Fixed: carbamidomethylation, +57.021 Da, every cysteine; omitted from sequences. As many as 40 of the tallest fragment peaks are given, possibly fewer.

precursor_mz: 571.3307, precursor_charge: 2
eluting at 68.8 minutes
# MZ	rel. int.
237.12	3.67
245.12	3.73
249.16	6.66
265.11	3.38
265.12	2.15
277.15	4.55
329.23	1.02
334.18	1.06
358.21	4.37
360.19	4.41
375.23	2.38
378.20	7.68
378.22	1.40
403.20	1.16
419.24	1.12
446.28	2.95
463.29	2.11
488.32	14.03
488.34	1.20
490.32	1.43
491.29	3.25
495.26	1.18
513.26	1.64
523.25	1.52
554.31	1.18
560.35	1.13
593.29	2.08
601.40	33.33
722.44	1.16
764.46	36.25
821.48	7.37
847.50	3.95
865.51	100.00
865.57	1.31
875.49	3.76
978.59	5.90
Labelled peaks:
- 375.23: y3
- 488.32: y4
- 601.40: y5
- 764.46: y6
- 865.51: y7
- 978.59: y8
- 277.15: b2
- 378.20: b3
- 245.12: y2-NH3
- 358.21: y3-NH3
- 847.50: y7-H2O
- 360.19: b3-H2O
- 523.25: b4-H2O
- 249.16: a2
- 491.29: internal ITYL
Likeliest peptide: YITYLILSR (99%)
Intensity explained: 84%
Backbone bonds with an ion: 6 of 8
Protein: Complement C3-like (LOC116042833, A0A8C9X3F2)
Observed mass: 1140.647 Da
Residues whose order the peaks leave open: L7-R9

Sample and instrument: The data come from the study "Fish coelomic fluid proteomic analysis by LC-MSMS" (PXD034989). Enzyme: trypsin. MS instrument: timsTOF Pro.